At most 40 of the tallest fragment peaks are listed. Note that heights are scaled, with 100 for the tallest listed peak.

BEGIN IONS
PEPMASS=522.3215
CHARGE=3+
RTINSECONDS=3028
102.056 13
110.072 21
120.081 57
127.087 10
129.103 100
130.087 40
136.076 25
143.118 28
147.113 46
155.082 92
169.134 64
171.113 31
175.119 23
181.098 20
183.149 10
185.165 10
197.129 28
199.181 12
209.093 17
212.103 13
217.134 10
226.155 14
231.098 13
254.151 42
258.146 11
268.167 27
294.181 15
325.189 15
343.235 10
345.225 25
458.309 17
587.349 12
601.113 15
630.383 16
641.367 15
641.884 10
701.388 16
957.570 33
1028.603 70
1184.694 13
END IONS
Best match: LGIPGVAGAAKLELQK (fairly confident, 90%)
Formula: C71H125N19O20 | Theoretical neutral mass: 1563.9348 Da | Error: +5.0 ppm | Bond coverage: 6 of 15 | Protein: Lipoprotein (HMPREF9195_00857, A0AA87NMN1) | Position in protein: 114-129 | Neutral mass: 1563.943 Da
Assignments: 102.056 (immonium E), 129.103 (y1-H2O), 130.087 (y1-NH3), 143.118 (a2), 147.113 (y1), 171.113 (b2), 254.151 (internal PGV), 258.146 (y2-NH3), 268.167 (internal GIP), 325.189 (internal GIPG), 630.383 (y5), 957.570 (y9), 1028.603 (y10), 1184.694 (y12)

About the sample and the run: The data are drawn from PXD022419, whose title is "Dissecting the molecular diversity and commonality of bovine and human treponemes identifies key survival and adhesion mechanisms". Protein digestion was performed with trypsin. Instrument | Q Exactive.